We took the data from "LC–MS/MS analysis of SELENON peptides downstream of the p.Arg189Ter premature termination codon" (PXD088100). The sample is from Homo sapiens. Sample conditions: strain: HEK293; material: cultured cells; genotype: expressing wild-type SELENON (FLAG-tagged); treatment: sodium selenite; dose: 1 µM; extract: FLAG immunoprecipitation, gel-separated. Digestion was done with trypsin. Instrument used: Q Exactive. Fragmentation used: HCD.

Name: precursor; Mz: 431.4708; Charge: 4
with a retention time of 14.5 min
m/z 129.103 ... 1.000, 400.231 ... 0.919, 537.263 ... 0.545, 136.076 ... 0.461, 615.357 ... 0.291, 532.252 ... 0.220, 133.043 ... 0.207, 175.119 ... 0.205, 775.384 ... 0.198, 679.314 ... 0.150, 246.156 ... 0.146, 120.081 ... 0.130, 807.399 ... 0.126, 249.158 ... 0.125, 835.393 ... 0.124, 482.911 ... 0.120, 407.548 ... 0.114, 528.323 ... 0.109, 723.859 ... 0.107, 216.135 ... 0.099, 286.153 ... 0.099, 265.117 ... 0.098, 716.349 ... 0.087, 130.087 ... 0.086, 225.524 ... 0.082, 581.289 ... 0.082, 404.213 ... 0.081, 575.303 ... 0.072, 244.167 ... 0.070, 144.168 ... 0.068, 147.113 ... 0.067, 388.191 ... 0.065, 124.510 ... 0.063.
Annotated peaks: [(400.231, "y(3)+"), (537.263, "y(13)+++"), (136.076, "imm Y"), (615.357, "y(5)+"), (133.043, "imm C(cam)"), (175.119, "y(1)+"), (775.384, "y(6)+"), (249.158, "a(2)+"), (482.911, "y(12)+++"), (528.323, "y(4)+"), (723.859, "y(12)++"), (216.135, "int SK"), (286.153, "y(2)-NH3+"), (581.289, "y(10)++")]
Leading candidate: IYERPSTTC[Carbamidomethyl]SKPQR, secure, 99%
Molecular formula: C72H119N23O24S
Share of listed intensity explained: 56%
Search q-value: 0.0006
From protein: Katanin p80 WD40 repeat-containing subunit B1 (KATNB1, Q9BVA0)
Position in protein: 336-349